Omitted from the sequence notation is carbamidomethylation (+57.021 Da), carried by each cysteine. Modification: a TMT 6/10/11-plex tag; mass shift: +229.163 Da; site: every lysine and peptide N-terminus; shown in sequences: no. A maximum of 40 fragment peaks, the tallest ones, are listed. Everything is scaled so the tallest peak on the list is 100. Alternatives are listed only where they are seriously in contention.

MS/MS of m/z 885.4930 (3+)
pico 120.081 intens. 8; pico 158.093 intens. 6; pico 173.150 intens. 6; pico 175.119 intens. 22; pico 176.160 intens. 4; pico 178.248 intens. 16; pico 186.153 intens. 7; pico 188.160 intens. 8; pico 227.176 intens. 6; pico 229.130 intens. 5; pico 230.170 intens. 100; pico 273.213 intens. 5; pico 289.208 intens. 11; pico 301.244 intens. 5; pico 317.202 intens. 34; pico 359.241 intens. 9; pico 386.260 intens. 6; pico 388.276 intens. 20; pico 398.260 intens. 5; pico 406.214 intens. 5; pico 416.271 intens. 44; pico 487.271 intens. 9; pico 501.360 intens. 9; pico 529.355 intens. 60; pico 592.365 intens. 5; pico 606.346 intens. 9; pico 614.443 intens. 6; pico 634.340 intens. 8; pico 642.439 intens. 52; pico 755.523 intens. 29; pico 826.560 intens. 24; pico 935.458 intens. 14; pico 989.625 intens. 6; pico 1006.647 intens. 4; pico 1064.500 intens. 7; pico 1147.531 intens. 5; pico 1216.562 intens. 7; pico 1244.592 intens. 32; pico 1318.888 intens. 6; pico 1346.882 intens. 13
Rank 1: SVLLLAYKPM[Oxidation]EGNFEEIAR
ID confidence: near certain
Modifications: oxidation on M10; Formula: C115[13C]8H198N26[15N]2O34S; Explained intensity: 85%; Bond coverage: 12 of 18; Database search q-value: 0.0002; Observed mass: 2653.457 Da; Order taken from the database: P9-M10, G12-E16, I17-A18
Fragment annotation:
pico 120.081 intens. 8 [imm(F)]; pico 158.093 intens. 6 [y1-17]; pico 173.150 intens. 6 [n/a]; pico 175.119 intens. 22 [y1]; pico 176.160 intens. 4 [n/a]; pico 178.248 intens. 16 [n/a]; pico 186.153 intens. 7 [n/a]; pico 188.160 intens. 8 [n/a]; pico 227.176 intens. 6 [int(LL)]; pico 229.130 intens. 5 [y2-17]; pico 230.170 intens. 100 [whole tag]; pico 273.213 intens. 5 [n/a]; pico 289.208 intens. 11 [a1]; pico 301.244 intens. 5 [n/a]; pico 317.202 intens. 34 [b1]; pico 359.241 intens. 9 [y3]; pico 386.260 intens. 6 [n/a]; pico 388.276 intens. 20 [a2]; pico 398.260 intens. 5 [b2-18]; pico 406.214 intens. 5 [n/a]; pico 416.271 intens. 44 [b2]; pico 487.271 intens. 9 [n/a]; pico 501.360 intens. 9 [a3]; pico 529.355 intens. 60 [b3]; pico 592.365 intens. 5 [int(AYK)]; pico 606.346 intens. 9 [n/a]; pico 614.443 intens. 6 [a4]; pico 634.340 intens. 8 [n/a]; pico 642.439 intens. 52 [b4]; pico 755.523 intens. 29 [b5]; pico 826.560 intens. 24 [b6]; pico 935.458 intens. 14 [y8]; pico 989.625 intens. 6 [b7]; pico 1006.647 intens. 4 [n/a]; pico 1064.500 intens. 7 [y9]; pico 1147.531 intens. 5 [y10-64]; pico 1216.562 intens. 7 [n/a]; pico 1244.592 intens. 32 [y11-64]; pico 1318.888 intens. 6 [a8]; pico 1346.882 intens. 13 [b8]

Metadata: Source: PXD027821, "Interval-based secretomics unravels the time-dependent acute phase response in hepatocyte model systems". Organism of origin: Homo sapiens. enzyme=trypsin. The mass spectrometer was Q Exactive.